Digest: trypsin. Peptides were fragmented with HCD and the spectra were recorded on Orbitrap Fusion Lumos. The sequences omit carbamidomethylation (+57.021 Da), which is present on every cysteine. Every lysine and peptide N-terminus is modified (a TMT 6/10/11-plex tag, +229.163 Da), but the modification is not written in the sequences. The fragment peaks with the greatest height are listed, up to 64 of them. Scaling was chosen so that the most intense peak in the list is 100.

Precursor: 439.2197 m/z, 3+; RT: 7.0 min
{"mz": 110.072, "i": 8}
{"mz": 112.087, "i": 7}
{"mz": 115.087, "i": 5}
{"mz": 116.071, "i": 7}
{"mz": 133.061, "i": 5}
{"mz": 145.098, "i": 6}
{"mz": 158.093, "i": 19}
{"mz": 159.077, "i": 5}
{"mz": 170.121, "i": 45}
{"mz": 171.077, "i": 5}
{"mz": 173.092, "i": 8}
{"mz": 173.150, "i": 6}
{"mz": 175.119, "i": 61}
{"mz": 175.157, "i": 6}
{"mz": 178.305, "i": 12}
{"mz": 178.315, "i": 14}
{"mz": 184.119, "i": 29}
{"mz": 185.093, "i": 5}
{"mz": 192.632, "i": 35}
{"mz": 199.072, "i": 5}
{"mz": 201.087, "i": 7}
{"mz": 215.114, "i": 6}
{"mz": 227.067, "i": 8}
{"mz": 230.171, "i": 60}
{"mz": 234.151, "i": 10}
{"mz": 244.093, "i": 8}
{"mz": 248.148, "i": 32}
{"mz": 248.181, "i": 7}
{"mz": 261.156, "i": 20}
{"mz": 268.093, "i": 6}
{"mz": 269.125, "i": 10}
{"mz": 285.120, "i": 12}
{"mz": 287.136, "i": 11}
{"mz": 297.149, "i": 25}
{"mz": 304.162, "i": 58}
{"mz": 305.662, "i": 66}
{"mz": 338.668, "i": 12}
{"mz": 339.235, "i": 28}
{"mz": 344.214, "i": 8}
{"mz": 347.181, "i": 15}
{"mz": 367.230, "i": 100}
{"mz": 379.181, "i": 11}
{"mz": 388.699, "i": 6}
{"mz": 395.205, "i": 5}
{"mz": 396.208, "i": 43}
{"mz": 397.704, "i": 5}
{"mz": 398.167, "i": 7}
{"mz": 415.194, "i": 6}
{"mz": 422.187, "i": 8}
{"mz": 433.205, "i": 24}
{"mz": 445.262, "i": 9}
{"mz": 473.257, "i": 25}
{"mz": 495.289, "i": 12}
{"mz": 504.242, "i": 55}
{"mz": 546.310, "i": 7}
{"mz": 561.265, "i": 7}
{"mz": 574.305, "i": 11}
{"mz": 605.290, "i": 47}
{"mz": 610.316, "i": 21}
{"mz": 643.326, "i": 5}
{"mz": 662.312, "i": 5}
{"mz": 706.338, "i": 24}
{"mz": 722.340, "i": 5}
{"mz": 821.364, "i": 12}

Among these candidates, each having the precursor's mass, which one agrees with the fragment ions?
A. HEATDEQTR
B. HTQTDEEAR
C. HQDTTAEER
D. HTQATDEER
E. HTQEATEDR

C, namely HQDTTAEER.

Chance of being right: 99%
Explained peaks: 367.230 -> b1; 305.662 -> b3²⁺; 175.119 -> y1; 230.171 -> whole tag; 304.162 -> y2; 504.242 -> y4; 605.290 -> y5; 248.148 -> b2²⁺; 184.119 -> b1²⁺; 339.235 -> a1; 297.149 -> b3-NH3²⁺; 706.338 -> y6; 433.205 -> y3; 610.316 -> b3; 158.093 -> y1-NH3; 347.181 -> b4-H2O²⁺; 495.289 -> b2; 821.364 -> y7; 287.136 -> y2-NH3; 110.072 -> imm(H); 173.092 -> int(TA); 244.093 -> int(QD); 201.087 -> int(AE); 112.087 -> imm(R-NH3); 415.194 -> y3-H2O; 145.098 -> int(TA-CO); 397.704 -> b5-H2O²⁺